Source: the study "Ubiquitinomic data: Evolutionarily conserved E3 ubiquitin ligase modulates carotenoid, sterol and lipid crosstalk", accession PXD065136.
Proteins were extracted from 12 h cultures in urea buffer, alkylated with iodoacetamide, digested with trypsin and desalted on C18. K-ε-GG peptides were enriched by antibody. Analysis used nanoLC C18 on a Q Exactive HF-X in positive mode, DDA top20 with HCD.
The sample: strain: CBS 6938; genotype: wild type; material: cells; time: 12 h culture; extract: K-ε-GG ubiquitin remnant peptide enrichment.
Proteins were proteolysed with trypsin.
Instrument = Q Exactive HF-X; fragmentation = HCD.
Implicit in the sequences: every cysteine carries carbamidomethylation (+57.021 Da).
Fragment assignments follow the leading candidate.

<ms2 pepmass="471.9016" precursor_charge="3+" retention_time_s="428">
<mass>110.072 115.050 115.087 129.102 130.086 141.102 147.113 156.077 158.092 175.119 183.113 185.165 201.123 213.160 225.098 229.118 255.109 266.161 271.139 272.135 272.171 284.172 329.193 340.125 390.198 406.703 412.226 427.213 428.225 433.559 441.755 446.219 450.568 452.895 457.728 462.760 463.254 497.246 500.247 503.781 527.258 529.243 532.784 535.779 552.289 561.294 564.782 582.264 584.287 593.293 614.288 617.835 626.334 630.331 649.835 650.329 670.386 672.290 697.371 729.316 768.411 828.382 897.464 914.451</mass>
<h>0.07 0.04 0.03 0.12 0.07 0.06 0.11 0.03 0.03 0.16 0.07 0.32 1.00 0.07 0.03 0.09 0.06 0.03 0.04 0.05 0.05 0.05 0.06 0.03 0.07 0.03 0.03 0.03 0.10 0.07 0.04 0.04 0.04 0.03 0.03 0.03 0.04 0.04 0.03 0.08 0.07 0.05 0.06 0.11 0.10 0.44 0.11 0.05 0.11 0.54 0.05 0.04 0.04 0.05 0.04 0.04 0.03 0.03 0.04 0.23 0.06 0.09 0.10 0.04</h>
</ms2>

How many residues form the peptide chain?
It contains 11 residues.

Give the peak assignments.
  147.11 y1 +K
  284.17 y2 +H
  914.45 y7
  457.73 y7^2+
  535.78 y8^2+ +R
  593.29 y9^2+ +D
  649.84 y10^2+ +L
  433.56 y10^3+
  229.12 b2 +DL
  500.25 b4 +DR
  129.10 y1-18
  130.09 y1-17
  266.16 y2-18
  503.78 y8-64^2+
  561.29 y9-64^2+
  584.29 y9-18^2+
  617.84 y10-64^2+
  201.12 a2
  450.57 precursor-64^3+
  110.07 Imm-H

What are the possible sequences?
DLDRPGSK(+114.04)M(+15.99)HK (prob. 98%)